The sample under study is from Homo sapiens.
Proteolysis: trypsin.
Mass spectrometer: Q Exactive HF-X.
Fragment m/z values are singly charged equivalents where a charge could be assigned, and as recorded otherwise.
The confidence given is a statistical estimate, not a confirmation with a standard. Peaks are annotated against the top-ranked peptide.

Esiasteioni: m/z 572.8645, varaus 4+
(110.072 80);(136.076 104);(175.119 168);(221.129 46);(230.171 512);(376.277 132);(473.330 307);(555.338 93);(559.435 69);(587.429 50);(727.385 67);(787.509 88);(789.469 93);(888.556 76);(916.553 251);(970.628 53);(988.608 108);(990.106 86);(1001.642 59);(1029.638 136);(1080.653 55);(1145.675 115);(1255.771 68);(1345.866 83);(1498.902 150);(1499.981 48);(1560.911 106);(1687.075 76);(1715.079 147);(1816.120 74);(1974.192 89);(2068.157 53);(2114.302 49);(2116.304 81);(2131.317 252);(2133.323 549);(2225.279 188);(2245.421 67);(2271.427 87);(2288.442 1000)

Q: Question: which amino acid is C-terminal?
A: Lysine [K].

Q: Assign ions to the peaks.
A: 2288.44 (parent), 230.17 (cleaved tag), 473.33 (y2), 916.55 (b4), 1715.08 (b9), 1029.64 (b5), 376.28 (y1), 789.47 (y5), 787.51 (b3), 1687.08 (a9), 888.56 (a4), 1816.12 (b10), 559.44 (a1), 1001.64 (a5), 587.43 (b1), 1499.98 (b7)

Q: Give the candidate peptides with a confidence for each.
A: {"[+229.1629]-K[+229.1629]AEEILK[+229.1629]SQTPK[+229.1629]": 0.99}

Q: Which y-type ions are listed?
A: y1, y2 and y5.

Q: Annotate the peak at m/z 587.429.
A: m/z 587.429 is b1: the first residue (K), charge 1+.

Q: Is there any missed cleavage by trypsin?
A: Number missed: 2, directly after K1 and K7.